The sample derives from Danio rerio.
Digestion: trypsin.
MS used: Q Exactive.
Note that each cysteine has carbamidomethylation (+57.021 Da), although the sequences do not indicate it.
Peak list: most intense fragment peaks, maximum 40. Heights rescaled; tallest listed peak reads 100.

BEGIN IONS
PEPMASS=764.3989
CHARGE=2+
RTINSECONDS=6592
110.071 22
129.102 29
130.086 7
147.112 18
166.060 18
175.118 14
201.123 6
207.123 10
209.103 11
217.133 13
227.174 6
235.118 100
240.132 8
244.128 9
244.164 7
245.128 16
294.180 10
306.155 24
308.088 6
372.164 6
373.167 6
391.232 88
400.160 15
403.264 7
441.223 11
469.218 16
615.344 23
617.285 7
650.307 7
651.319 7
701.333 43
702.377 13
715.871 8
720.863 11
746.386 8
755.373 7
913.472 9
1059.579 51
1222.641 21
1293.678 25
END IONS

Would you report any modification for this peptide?
No, none.

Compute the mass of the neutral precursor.
It comes to 1526.783 Da, via (m/z − 1.00728) × 2.

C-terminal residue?
K (lysine).

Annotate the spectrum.
y1 at 147.112, y3 at 403.264, y5 at 615.344, y6 at 702.377, y9 at 1059.579, y10 at 1222.641, y11 at 1293.678, y12 2+ at 715.871, b2 at 235.118, b3 at 306.155, b4 at 469.218, y1-H2O at 129.102, y1-NH3 at 130.086, a2 at 207.123, a4 at 441.223, internal LS at 201.123, internal HA at 209.103, internal PF-CO at 217.133, internal PF at 245.128, internal HAY at 372.164, immonium H at 110.071

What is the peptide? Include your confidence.
PHAYPFLSPDQKK
Conf.: high, 99%
Runners-up: none in contention

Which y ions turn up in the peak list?
y1, y3, y5, y6, y9, y10, y11 and y12.

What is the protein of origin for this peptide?
Fructose-bisphosphate aldolase (aldoab, Q6P043), residues 2 to 14.

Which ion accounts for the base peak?
Peak at m/z 235.118, assigned b2: the first 2 residues (PH), charge 1+.